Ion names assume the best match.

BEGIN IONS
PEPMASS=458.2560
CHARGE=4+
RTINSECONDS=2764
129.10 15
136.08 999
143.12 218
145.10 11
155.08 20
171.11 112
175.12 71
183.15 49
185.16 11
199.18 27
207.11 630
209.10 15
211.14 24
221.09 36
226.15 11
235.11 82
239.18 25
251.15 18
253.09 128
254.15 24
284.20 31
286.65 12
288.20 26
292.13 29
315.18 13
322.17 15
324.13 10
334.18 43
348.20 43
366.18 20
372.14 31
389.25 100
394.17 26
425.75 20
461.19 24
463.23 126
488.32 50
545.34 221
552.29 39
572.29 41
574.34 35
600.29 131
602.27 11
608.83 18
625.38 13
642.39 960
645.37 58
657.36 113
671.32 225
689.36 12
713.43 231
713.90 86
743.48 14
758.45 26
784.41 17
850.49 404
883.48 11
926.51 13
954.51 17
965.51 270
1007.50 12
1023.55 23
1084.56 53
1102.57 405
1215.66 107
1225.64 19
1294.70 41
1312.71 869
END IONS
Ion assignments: 175.12 y1, 288.20 y2, 389.25 y3, 488.32 y4, 545.34 y5, 642.39 y6, 713.43 y7, 850.49 y8, 425.75 y8^2, 965.51 y9, 1102.57 y10, 1215.66 y11, 1312.71 y12, 235.11 b2, 292.13 b3, 1084.56 y10-H2O, 1294.70 y12-H2O, 207.11 a2, 143.12 int GI-CO, 155.08 int PG, 171.11 int GI, 183.15 int IP-CO, 209.10 int HA, 211.14 int IP, 221.09 int YG, 251.15 int LH, 253.09 int HD, 254.15 int PGV, 284.20 int GII, 324.13 int DHA, 334.18 int YGI, 348.20 int PLH, 366.18 int LHD, 461.19 int HDHA, 463.23 int PLHD, 600.29 int PLHDH, 671.32 int PLHDHA, 136.08 imm. Y
Likeliest peptide: AYGIIPLHDHAPGVTIR, near certain
Mods: none
Monoisotopic mass: 1828.9948 Da
Share of listed intensity explained: 90%
Species: Sordaria macrospora
Order not shown by the fragments: A1-Y2

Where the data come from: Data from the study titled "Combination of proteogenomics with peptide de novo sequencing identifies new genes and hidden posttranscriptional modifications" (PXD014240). Sampled organism(s): Sordaria macrospora. Experimental condition: strain: R19027 (wild type); genotype: wild type; genome: PRJNA391581; material: mycelium; time: 7 days; medium: BMM liquid medium; method: trypsin digestion, pH 8. The protein sample was treated with trypsin for digestion.